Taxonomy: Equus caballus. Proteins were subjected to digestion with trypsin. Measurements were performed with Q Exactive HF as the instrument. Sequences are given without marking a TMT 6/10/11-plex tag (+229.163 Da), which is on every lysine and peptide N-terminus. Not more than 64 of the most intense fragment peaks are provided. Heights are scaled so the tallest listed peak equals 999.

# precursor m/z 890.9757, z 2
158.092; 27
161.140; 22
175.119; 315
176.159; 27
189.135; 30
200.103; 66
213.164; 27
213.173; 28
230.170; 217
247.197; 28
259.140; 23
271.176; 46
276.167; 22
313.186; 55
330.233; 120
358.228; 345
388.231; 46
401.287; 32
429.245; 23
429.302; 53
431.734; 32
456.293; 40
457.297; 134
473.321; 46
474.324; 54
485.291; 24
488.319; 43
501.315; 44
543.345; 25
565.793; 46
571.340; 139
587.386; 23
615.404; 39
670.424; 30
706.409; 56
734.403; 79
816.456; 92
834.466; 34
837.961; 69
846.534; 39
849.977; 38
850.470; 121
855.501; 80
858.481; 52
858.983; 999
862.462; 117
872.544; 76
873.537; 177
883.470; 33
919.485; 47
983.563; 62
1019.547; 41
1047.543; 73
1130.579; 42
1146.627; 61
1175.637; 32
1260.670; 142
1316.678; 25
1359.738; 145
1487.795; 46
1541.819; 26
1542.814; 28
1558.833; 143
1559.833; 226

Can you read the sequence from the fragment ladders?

The neutral mass calculated from the precursor m/z 890.9757 and charge 2+ is 1779.937 Da.

y-ion ladder, read starting at the C-terminus, from H2O plus a proton (19.018):
y1 175.119: +156.101 = R
y3 401.287: +226.168 = tentatively L/I + L/I
y4 488.319: +87.032 = S
y5 587.386: +99.067 = V
How far from the last y ion to MH+? 1193.56 = a stretch that the mass alone does not identify

b fragments, read from the N-terminus, starting with one proton (1.007):
b1 358.228: +357.221 = Q with the terminal +229.16
b2 457.297: +99.069 = V
b3 571.340: +114.043 = N
b4 734.403: +163.063 = Y
b5 862.462: +128.059 = Q
b6 919.485: +57.023 = G
b7 1047.543: +128.058 = Q

Joining the ladders at b 1047.543 and y 587.386: 147.02 = M(+15.99)

Reading, N- to C-terminus: QVNYQGQM(+15.99)VS[226.168]R (unresolved stretches are given as masses).

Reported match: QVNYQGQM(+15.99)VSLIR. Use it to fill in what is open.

LI accounts for the 226.168 gap (calc. 226.168).
Whole peptide: calculated 1779.950 Da, measured 1779.937.

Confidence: 99%
Fragment assignments: [(175.12, "y1"), (401.29, "y3"), (488.32, "y4"), (587.39, "y5"), (358.23, "b1"), (457.30, "b2"), (571.34, "b3"), (734.40, "b4"), (862.46, "b5"), (919.49, "b6"), (1047.54, "b7"), (158.09, "y1-NH3"), (271.18, "y2-NH3"), (670.42, "y6-CH4SO"), (855.50, "y8-CH4SO"), (983.56, "y9-CH4SO"), (1146.63, "y10-CH4SO"), (1260.67, "y11-CH4SO"), (1359.74, "y12-CH4SO"), (1130.58, "b8-CH4SO"), (1316.68, "b10-CH4SO"), (330.23, "a1"), (429.30, "a2"), (543.35, "a3"), (706.41, "a4"), (834.47, "a5"), (1019.55, "a7"), (858.98, "prec-CH4SO^2"), (230.17, "intact tag")]